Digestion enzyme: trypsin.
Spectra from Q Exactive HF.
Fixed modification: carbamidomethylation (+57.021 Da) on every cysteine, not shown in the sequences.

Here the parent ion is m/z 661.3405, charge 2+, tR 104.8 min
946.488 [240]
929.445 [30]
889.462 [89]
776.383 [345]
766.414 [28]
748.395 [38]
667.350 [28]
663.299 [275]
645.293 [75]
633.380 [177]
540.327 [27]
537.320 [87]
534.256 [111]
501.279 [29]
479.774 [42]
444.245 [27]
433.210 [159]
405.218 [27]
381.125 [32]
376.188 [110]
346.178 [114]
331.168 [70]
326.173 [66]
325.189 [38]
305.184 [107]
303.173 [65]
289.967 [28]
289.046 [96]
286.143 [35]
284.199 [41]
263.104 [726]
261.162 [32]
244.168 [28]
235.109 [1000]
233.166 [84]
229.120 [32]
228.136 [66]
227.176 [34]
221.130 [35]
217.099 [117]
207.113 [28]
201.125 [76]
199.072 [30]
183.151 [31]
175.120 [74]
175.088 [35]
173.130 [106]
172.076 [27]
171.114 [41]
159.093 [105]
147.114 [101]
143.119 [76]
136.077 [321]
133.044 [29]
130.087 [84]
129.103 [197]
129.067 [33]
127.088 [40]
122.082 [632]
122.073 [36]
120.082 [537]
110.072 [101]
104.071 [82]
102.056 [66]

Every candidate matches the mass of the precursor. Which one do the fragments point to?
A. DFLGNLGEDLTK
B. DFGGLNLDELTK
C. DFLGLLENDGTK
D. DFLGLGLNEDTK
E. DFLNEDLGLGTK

Answer: C (DFLGLLENDGTK).

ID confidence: very high
Peak annotations: {"Imm-E": 102.056, "Imm-F": 120.082, "y1-18": 129.103, "y1-17": 130.087, "internal LG-28": 143.119, "y1": 147.114, "internal LG": 171.114, "internal LL": 227.176, "internal FL-28": 233.166, "a2": 235.109, "internal FL": 261.162, "b2": 263.104, "internal LGL": 284.199, "y3": 305.184, "b3": 376.188, "a4": 405.218, "b4": 433.210, "y5": 534.256, "y6-18": 645.293, "y6": 663.299, "y7": 776.383, "y8": 889.462, "y9": 946.488}